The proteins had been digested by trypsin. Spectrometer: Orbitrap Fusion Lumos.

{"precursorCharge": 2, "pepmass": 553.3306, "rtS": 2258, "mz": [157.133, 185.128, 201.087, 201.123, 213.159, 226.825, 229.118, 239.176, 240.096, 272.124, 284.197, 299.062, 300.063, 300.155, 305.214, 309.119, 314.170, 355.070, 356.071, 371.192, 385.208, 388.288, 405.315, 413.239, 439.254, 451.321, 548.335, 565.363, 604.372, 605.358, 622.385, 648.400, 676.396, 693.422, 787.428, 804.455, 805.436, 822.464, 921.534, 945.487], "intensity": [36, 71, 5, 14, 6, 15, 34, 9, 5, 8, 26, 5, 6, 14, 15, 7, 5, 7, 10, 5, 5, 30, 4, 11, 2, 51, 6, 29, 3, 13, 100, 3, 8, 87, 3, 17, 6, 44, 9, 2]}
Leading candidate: ALVEAGNK[+304.2071] - near certain, 99%
Chemical formula: C42[13C]7H85N11[15N]2O15
Theoretical neutral mass: 1104.6464 Da
Error: +0.3 ppm
Bond coverage: 6 of 7
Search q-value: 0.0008
Species: Bdellovibrio bacteriovorus
Observed mass: 1104.647 Da
Order not shown by the fragments: A1-L2
Peak annotations:
157.133,a2
185.128,b2
201.087,EA internal
201.123,VE-28 internal
213.159,LV internal
229.118,VE internal
284.197,b3
300.155,VEA internal
305.214,cleaved tag
413.239,b4
451.321,y1
548.335,y2-17
565.363,y2
604.372,y3-18
605.358,y3-17
622.385,y3
676.396,y4-17
693.422,y4
804.455,y5-18
805.436,y5-17
822.464,y5
921.534,y6